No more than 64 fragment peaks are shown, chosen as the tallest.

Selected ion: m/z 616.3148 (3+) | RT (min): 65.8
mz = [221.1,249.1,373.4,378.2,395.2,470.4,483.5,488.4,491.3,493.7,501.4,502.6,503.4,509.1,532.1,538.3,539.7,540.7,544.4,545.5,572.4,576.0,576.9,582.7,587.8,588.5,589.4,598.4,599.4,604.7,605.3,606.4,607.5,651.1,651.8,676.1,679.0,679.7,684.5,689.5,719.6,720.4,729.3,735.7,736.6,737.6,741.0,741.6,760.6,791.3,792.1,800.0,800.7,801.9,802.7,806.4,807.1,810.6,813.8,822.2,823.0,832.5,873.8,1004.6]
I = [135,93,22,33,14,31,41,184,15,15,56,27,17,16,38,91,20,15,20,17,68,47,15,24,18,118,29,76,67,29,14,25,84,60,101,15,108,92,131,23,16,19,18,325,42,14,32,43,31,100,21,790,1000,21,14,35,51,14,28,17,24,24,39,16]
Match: TFEIDYLGNTFVKDGK
Match confidence: high
Explained peaks:
  221.1 a2
  249.1 b2
  378.2 b3
  470.4 b8 2+
  483.5 y9 2+
  588.5 b5-H2O
  589.4 b5-H2O isotope
  606.4 b5
  651.8 b11 2+
  679.0 y12 2+
  735.7 y13 2+
  791.3 y14-H2O 2+ or y14-NH3 2+
  800.0 y14 2+

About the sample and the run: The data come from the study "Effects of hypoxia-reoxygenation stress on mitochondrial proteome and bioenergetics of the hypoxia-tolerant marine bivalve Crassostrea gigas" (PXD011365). Sample origin: Magallana gigas. The sample: material: gill mitochondria. Proteolysis: trypsin. The fragments were produced by CID. Expect fragment mass errors of up to 0.5 m/z.